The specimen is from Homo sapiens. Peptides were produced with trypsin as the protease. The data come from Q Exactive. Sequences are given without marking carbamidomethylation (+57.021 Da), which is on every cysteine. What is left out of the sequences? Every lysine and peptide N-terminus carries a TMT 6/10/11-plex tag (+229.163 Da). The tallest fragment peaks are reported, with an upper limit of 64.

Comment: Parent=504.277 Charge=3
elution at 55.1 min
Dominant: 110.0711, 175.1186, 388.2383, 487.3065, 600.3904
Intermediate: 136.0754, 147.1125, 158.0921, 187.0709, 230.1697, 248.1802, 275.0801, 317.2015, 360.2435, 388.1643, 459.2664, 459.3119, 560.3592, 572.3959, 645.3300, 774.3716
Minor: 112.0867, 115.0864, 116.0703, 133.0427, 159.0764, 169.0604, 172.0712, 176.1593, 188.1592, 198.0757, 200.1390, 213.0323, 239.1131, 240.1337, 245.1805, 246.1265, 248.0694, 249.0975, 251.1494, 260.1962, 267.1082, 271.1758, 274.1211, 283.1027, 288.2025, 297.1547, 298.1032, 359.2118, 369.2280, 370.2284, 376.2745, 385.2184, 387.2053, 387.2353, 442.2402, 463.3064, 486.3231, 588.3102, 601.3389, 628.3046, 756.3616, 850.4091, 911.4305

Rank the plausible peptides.
SAVLHEGEGNIR
How sure: firm

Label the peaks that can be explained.
imm. H = 110.07; imm. R-NH3 = 112.09; y1-NH3 = 158.09; int EG-CO = 159.08; int EG-H2O = 169.06; int GN = 172.07; y1 = 175.12; int EG = 187.07; intact tag = 230.17; int HE-CO = 239.11; int HE-H2O = 249.10; int LH = 251.15; int HE = 267.11; y2-NH3 = 271.18; y2 = 288.20; b1 = 317.20; a2 = 360.24; b5++ = 369.23; b2-H2O = 370.23; y3-NH3 = 385.22; b2 = 388.24; y4-NH3 = 442.24; y4 = 459.27; a3 = 459.31; b3 = 487.31; a4 = 572.40; y5 = 588.31; b4 = 600.39; y6-NH3 = 628.30; y6 = 645.33; y7-H2O = 756.36; y7 = 774.37; y8 = 911.43

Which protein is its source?
Vacuolar protein sorting-associated protein 41 homolog (VPS41, P49754), residues 164 to 175.

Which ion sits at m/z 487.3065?
The signal at m/z 487.3065 corresponds to b3, namely the first 3 residues (SAV), charge 1+.

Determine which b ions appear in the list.
b1, b2, b3, b4 and b5.

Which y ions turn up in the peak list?
y1, y2, y4, y5, y6, y7 and y8.